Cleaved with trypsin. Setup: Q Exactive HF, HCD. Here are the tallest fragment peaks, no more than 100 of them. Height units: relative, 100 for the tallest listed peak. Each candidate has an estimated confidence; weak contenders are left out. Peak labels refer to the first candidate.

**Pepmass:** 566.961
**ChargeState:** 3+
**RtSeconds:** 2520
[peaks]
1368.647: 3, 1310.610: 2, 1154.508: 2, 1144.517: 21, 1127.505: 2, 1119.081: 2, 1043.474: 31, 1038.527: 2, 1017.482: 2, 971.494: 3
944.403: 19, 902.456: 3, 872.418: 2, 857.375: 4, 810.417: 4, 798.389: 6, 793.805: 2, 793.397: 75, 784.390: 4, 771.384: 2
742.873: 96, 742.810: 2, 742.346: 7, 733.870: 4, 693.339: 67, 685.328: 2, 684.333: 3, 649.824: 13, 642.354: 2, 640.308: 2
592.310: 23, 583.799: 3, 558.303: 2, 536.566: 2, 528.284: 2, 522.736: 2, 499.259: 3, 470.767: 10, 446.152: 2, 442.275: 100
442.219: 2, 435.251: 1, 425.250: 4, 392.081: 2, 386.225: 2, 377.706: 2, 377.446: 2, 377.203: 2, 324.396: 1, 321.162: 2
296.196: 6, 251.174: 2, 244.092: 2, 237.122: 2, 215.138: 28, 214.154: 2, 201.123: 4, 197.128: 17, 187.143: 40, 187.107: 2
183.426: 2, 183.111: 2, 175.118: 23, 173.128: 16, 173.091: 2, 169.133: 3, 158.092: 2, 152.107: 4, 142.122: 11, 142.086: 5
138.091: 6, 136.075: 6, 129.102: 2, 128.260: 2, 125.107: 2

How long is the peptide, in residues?
Number of residues: 15.

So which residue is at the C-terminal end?
The residue is arginine (R).

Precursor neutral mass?
1697.861 Da, the result of (m/z minus 1.00728) times 3.

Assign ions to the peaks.
175.118 is y1, 442.275 is y4, 470.767 is y8^2, 528.284 is y9^2, 592.310 is y10^2, 649.824 is y11^2, 693.339 is y12^2, 742.873 is y13^2, 793.397 is y14^2, 215.138 is b2, 158.092 is y1-17, 425.250 is y4-17, 810.417 is y7-17, 1038.527 is y9-17, 583.799 is y10-17^2, 1368.647 is y12-17, 684.333 is y12-18^2, 733.870 is y13-18^2, 784.390 is y14-18^2, 197.128 is b2-18, 296.196 is b3-18, 187.143 is a2, 173.128 is TV-28 internal, 183.111 is TV-18 internal, 187.107 is VS internal, 201.123 is TV internal, 244.092 is DQ internal, 446.152 is SDQD internal, 499.259 is DLNR internal

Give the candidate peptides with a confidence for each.
ITVSDQDLNRDPAVR [confident, 99%]

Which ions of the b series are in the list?
b2.

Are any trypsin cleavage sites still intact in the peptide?
It contains 1, located after R10.